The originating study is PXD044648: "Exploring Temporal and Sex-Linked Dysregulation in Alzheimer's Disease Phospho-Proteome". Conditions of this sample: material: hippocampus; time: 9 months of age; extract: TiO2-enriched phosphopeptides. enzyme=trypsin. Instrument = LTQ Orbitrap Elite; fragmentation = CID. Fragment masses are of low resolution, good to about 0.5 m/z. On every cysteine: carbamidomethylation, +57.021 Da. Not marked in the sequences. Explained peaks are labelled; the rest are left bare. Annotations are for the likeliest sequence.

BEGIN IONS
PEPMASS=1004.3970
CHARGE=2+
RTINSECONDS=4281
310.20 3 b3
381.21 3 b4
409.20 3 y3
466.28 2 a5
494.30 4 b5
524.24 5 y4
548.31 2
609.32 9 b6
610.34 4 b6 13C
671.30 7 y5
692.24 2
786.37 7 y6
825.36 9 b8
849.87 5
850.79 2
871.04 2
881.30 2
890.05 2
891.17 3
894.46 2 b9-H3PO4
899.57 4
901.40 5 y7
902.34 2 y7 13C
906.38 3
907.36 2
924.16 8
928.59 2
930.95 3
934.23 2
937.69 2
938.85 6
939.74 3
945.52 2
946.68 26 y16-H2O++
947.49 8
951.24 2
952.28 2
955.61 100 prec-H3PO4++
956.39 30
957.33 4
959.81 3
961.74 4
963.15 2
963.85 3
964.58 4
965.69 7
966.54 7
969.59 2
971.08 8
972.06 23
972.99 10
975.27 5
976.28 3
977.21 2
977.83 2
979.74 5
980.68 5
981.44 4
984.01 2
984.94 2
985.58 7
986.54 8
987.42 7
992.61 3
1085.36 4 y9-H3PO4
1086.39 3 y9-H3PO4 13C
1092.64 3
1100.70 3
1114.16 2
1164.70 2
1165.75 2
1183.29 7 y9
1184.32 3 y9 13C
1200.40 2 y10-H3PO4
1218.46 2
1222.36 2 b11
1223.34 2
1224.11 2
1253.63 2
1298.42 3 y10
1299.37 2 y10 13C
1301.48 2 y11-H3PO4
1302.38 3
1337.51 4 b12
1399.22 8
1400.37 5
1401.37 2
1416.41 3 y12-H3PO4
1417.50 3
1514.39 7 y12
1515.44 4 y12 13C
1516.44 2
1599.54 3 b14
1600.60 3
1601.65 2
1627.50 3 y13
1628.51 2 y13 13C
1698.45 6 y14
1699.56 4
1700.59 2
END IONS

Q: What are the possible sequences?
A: PLVALDTDS(ph)DDDFDM(ox)SR
P(correct): 99%
Other possibilities: none close

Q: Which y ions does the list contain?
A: y3, y4, y5, y6, y7, y9, y10, y12, y13 and y14.

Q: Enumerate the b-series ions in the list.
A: b3, b4, b5, b6, b8, b11, b12 and b14.